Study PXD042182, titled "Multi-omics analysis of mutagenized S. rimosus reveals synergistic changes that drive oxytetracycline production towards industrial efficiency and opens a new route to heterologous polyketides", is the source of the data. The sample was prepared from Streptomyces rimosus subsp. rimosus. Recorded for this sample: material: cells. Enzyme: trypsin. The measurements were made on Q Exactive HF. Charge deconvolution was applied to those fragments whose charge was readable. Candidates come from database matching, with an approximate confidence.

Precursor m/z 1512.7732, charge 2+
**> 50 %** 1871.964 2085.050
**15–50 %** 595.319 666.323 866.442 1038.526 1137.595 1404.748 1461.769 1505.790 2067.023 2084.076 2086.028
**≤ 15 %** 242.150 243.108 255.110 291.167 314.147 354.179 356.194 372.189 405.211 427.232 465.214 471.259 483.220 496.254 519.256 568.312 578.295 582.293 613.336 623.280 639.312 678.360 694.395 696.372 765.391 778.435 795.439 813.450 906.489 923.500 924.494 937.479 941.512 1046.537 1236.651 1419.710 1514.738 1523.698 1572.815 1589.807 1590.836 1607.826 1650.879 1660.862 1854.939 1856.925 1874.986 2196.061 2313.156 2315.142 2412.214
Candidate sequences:
1) IQNASVVTQPDPNAQGPAVVTATVFNNGSK: very strong
Mods: none; Monoisotopic mass: 3023.5312 Da; Error: +0.2 ppm; Backbone bonds with an ion: 21 of 29; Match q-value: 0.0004; Species: Streptomyces rimosus; Neutral mass: 3023.532 Da
Ion assignments: 291.17 [y3], 405.21 [y4], 519.26 [y5], 666.32 [y6], 765.39 [y7], 866.44 [y8], 937.48 [y9], 1038.53 [y10], 1137.60 [y11], 1236.65 [y12], 1404.75 [y14], 1461.77 [y15], 1660.86 [y17], 1871.96 [y19], 2084.08 [y21], 2313.16 [y23], 2412.21 [y24], 242.15 [b2], 356.19 [b3], 427.23 [b4], 613.34 [b6], 813.45 [b8], 941.51 [b9], 1572.82 [y16-NH3], 1854.94 [y19-NH3], 2067.02 [y21-NH3], 496.25 [b5-H2O], 595.32 [b6-H2O], 694.40 [b7-H2O], 795.44 [b8-H2O], 923.50 [b9-H2O], 924.49 [b9-NH3], 243.11 [QN internal], 314.15 [QNA internal], 354.18 [AQGP internal], 372.19 [NASV internal], 623.28 [PDPNAQ internal]